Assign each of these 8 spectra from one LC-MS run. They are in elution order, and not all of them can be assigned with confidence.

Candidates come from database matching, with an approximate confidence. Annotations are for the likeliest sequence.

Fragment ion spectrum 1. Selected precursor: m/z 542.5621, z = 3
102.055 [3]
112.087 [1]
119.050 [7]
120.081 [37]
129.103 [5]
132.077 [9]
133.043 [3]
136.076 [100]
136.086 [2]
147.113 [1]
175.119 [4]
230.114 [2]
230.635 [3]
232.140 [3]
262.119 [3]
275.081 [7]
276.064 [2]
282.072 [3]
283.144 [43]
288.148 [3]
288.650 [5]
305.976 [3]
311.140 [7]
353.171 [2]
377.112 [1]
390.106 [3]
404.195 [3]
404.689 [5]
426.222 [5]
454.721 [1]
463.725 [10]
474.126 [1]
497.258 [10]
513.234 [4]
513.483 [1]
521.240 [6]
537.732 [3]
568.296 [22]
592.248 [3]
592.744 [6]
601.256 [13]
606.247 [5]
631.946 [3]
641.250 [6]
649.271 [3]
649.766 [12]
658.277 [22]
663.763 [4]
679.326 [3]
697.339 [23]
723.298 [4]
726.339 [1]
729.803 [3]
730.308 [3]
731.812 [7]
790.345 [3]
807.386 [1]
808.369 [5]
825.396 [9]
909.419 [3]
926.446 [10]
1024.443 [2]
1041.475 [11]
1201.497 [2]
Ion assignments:
y1 +R 175.119
y2 +G 232.140
y3 +H[Carbamidomethyl] 426.222
y4 +A 497.258
y5 +A 568.296
y6 +E 697.339
y7 +Q 825.396
y8 +T 926.446
y8(2+) 463.725
y9 +D 1041.475
y9(2+) 521.240
y10 +C[Carbamidomethyl] 1201.497
y10(2+) 601.256
y11(2+) +N 658.277
y12(2+) +F 731.812
b2 +YF 311.140
y6-H2O 679.326
y7-H2O 807.386
y7-NH3 808.369
y7-H2O(2+) 404.195
y7-NH3(2+) 404.689
y8-NH3 909.419
y8-H2O(2+) 454.721
y9-NH3 1024.443
y10-H2O(2+) 592.248
y10-NH3(2+) 592.744
y11-H2O(2+) 649.271
y11-NH3(2+) 649.766
y12-NH3(2+) 723.298
a2 283.144
internal TQ 230.114
internal FN 262.119
internal NC[Carbamidomethyl] 275.081
internal C[Carbamidomethyl]D 276.064
internal C[Carbamidomethyl]DT 377.112
internal NC[Carbamidomethyl]D 390.106
Imm-E 102.055
Imm-R-NH3 112.087
Imm-F 120.081
Imm-C(cam) 133.043
Imm-Y 136.076
Leading candidate: YFNC[Carbamidomethyl]DTQEAAH[Carbamidomethyl]GR (high)

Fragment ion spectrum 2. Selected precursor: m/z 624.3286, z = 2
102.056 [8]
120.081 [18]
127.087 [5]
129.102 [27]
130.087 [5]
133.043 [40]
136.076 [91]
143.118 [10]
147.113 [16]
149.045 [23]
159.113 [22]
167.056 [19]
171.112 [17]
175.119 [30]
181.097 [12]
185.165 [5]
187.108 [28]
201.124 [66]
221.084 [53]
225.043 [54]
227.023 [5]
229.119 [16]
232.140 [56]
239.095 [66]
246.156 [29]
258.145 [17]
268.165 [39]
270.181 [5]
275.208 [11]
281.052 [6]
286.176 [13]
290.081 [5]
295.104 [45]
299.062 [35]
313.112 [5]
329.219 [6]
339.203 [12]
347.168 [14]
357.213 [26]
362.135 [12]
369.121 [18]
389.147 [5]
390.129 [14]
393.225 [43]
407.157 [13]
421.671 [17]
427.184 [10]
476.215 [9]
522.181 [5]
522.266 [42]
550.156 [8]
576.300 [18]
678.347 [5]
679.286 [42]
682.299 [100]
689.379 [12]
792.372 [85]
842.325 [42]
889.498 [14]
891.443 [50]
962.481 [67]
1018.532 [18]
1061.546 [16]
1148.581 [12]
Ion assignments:
y1 +K 147.113
y2 +K 275.208
y5 +GED 576.300
y6 +I 689.379
y8 +SI 889.498
b2 +DI 229.119
y1-H2O 129.102
y1-NH3 130.087
y7-NH3(2+) 393.225
b4-H2O 427.184
a2 201.124
Imm-E 102.056
Leading candidate: DIESIIGEDKK selected as M+1 (high)

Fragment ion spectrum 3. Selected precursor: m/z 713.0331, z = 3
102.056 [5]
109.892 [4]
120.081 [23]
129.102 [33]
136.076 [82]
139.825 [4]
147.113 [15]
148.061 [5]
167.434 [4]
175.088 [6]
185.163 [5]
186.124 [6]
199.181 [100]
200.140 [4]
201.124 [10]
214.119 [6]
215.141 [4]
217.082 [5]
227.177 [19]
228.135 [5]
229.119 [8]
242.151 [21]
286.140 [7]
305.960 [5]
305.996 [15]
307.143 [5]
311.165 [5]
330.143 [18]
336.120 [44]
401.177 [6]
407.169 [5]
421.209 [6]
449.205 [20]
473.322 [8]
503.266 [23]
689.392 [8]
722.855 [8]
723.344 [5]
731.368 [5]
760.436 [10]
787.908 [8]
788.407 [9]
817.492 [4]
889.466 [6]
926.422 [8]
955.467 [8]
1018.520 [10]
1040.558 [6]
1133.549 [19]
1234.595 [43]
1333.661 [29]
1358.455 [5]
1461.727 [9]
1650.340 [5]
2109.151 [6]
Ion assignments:
y1 +K 147.113
y4 +VAR 473.322
y6 +TD 689.392
y7 +A 760.436
y8 +E 889.466
y9 +E 1018.520
y10 +D 1133.549
y11 +T 1234.595
y12 +V 1333.661
y13 +Q 1461.727
y13(2+) 731.368
y14(2+) +I 787.908
y17(2+) +DGY 955.467
b2 +LI 227.177
y1-H2O 129.102
y13-NH3(2+) 722.855
a2 199.181
internal QV-CO 200.140
internal VT 201.124
internal TD 217.082
internal QV 228.135
internal ID 229.119
internal IQ 242.151
internal IDG 286.140
internal DGY 336.120
internal IDGY 449.205
Imm-E 102.056
Imm-Y 136.076
y14(2+) 13C 788.407
Leading candidate: LIDGYIQVTDEEATDVARK selected as M+1 (very high)

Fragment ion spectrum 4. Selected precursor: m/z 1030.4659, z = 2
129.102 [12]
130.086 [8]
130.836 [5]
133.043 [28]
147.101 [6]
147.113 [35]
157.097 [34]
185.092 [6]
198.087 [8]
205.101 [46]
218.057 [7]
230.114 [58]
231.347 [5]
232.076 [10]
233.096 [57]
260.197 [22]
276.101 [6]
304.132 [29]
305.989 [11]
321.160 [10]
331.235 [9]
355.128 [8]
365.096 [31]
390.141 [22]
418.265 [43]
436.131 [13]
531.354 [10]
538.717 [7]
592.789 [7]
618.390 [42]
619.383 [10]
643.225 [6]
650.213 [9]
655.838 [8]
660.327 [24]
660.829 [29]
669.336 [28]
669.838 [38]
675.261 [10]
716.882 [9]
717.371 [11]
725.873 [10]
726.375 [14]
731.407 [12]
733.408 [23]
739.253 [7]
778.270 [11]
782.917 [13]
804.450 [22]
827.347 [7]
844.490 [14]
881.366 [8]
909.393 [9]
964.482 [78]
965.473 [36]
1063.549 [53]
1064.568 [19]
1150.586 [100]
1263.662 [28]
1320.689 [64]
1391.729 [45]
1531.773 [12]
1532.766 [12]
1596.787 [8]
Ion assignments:
y1 +K 147.113
y2 +I 260.197
y3 +A 331.235
y4 +S 418.265
y5 +L 531.354
y6 +S 618.390
y7 +D 733.408
y8 +A 804.450
y9 +C[Carbamidomethyl] 964.482
y10 +V 1063.549
y11 +S 1150.586
y12 +L 1263.662
y13 +G 1320.689
y14 +A 1391.729
b2 +TM 233.096
b3 +A 304.132
b7 739.253
y1-H2O 129.102
y1-NH3 130.086
b6-H2O 650.213
b7-CH4SO 675.261
b8-H2O 778.270
a2 205.101
internal AC[Carbamidomethyl] 232.076
internal GM[Oxidation]A 276.101
internal C[Carbamidomethyl]GM[Oxidation] 365.096
internal AC[Carbamidomethyl]GM[Oxidation] 436.131
Imm-C(cam) 133.043
Leading candidate: TMAC[Carbamidomethyl]GM[Oxidation]AGLSVC[Carbamidomethyl]ADSLSAIK selected as M+1 (very high)

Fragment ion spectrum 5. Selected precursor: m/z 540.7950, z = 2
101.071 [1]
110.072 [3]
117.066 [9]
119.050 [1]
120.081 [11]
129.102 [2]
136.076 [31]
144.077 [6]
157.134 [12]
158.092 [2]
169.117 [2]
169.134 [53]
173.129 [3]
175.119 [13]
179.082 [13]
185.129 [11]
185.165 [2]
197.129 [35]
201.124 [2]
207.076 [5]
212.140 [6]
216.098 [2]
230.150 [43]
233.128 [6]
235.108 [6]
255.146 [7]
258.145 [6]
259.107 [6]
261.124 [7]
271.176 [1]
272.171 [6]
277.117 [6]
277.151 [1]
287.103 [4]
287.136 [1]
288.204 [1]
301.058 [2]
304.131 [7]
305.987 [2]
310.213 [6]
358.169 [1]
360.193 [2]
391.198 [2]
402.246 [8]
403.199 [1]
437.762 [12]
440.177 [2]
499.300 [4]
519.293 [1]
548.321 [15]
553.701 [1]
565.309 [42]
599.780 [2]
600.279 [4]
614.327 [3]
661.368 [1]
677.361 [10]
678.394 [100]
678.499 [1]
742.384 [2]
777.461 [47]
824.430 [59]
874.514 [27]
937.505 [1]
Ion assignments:
y1 +R 175.119
y2 +I 288.204
y3 +N 402.246
y4 +Y 565.309
y5 +I 678.394
y6 +V 777.461
y7 +P 874.514
y7(2+) 437.762
b1 +[Carbamyl]-Y 207.076
b2 +P 304.131
b3 +V 403.199
y1-NH3 158.092
y2-NH3 271.176
y5-NH3 661.368
a1 179.082
internal PV-CO 169.134
internal PV 197.129
internal PVI 310.213
internal IYN 391.198
Imm-Y 136.076
Leading candidate: [Carbamyl]-YPVIYNIR (high)

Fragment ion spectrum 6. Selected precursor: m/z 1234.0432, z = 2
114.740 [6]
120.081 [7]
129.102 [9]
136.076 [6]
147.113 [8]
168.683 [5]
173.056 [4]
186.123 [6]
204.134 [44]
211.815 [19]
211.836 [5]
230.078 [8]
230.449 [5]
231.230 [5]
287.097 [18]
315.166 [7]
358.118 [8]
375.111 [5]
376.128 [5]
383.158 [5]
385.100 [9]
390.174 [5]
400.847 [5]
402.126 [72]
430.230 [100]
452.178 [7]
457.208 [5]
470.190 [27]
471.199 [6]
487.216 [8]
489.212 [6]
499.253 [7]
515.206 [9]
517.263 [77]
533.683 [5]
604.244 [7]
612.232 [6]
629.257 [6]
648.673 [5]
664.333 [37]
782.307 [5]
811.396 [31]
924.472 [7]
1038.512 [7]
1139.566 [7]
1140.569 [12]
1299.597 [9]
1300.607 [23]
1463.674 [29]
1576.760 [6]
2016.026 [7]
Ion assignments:
y1 +K 147.113
y2 +G 204.134
y4 +PE 430.230
y5 +S 517.263
y6 +F 664.333
y7 +F 811.396
y8 +L 924.472
y9 +N 1038.512
y10 +T 1139.566
y11 +C[Carbamidomethyl] 1299.597
b2 +DG 173.056
b3 +N 287.097
b4 +D 402.126
b5 +I 515.206
b6 +N 629.257
y1-H2O 129.102
y2-H2O 186.123
y3-H2O 315.166
y5-H2O 499.253
b4-NH3 385.100
b6-NH3 612.232
a5 487.216
internal ND 230.078
internal NC[Carbamidomethyl]T-H2O 358.118
internal NC[Carbamidomethyl]T 376.128
internal INC[Carbamidomethyl]T 489.212
Imm-F 120.081
Imm-Y 136.076
y10 13C 1140.569
y11 13C 1300.607
Leading candidate: DGNDINC[Carbamidomethyl]TLYC[Carbamidomethyl]TNLFFSPEGK selected as M+2 (moderate); DGNDINC[Carbamidomethyl]TLYC[Carbamidomethyl]TN[Deamidated]LFFSPEGK selected as M+1 (very low)

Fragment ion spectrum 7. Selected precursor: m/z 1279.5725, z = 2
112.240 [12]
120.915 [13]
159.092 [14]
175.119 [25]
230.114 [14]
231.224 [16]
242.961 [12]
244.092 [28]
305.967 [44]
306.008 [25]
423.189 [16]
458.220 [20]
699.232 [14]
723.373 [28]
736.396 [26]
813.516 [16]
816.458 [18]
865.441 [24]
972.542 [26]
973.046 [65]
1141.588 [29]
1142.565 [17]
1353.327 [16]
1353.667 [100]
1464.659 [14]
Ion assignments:
y1 +R 175.119
y6 736.396
y7 +E 865.441
y9 +YL 1141.588
y11 +PD 1353.667
b2 +QD 244.092
b4 +LT 458.220
Leading candidate: QDLTQEDVC[Carbamidomethyl]DPDYLEAFTELR selected as M+1 (high)

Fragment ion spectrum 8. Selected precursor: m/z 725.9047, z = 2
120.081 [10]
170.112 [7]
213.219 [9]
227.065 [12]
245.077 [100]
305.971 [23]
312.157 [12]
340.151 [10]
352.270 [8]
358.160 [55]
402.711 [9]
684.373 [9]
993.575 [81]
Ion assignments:
y5 684.373
y8 +PLV 993.575
b2 +ED 245.077
b3 +I 358.160
b2-H2O 227.065
b3-H2O 340.151
Imm-F 120.081
Leading candidate: EDIVPLVNYFLK selected as M+1 (high)

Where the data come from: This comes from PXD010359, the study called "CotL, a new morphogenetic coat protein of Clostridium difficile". The sample was sourced from Clostridioides difficile 630. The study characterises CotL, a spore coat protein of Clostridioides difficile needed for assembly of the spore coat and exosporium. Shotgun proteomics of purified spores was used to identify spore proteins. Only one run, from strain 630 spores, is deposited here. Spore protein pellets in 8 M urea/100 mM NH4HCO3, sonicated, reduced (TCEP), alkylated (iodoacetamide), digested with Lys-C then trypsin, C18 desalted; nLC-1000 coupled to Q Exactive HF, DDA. Experimental condition: strain: 630; material: spores; extract: total spore proteins, urea 8 M. The sample was digested using trypsin. Measured on Q Exactive HF (HCD).